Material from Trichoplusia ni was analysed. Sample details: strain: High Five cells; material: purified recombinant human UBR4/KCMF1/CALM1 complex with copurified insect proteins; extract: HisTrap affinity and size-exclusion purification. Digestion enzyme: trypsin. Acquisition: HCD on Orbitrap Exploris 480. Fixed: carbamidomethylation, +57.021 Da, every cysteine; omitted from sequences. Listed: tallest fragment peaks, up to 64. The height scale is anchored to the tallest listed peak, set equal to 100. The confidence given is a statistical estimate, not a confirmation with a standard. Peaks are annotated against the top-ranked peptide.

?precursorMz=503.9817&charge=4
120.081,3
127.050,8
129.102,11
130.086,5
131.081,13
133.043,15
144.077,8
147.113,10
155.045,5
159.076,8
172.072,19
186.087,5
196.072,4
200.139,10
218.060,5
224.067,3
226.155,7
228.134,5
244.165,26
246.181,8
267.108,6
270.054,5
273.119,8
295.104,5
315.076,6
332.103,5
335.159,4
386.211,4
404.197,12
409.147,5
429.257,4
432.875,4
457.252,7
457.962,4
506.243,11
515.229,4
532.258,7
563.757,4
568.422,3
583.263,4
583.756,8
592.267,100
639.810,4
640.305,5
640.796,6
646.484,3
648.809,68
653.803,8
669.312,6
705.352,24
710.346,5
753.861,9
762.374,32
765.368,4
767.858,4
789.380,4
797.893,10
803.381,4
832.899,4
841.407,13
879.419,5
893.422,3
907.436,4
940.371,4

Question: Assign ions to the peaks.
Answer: {"y1": 147.113, "y2": 244.165, "y3": 404.197, "y4": 532.258, "y5": 669.312, "y5^2": 335.159, "y8^2": 506.243, "y9^2": 563.757, "y10^2": 592.267, "y11^2": 648.809, "y11^3": 432.875, "y12^2": 705.352, "y13^2": 762.374, "y14^2": 797.893, "y15^2": 841.407, "b2": 172.072, "b3": 332.103, "y1-H2O": 129.102, "y1-NH3": 130.086, "y2-H2O": 226.155, "y4-NH3": 515.229, "y10-H2O^2": 583.263, "y10-NH3^2": 583.756, "y11-H2O^2": 639.810, "y13-NH3^2": 753.861, "y14-NH3^2": 789.380, "y15-NH3^2": 832.899, "b2-NH3": 155.045, "b3-NH3": 315.076, "a2": 144.077, "internal SA-CO": 131.081, "internal SA": 159.076, "internal AN": 186.087, "internal NL-CO": 200.139, "internal GC": 218.060, "internal NL": 228.134, "internal EH": 267.108, "internal SAN": 273.119, "C(cam) immonium": 133.043}

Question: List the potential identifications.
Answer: NGCSANLIGDRGEHQCPK (prob. 99%)

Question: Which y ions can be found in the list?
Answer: y1, y2, y3, y4, y5, y8, y9, y10, y11, y12, y13, y14 and y15.

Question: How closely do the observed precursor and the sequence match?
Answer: The m/z calculates to 503.9811, so the error is +1.2 ppm.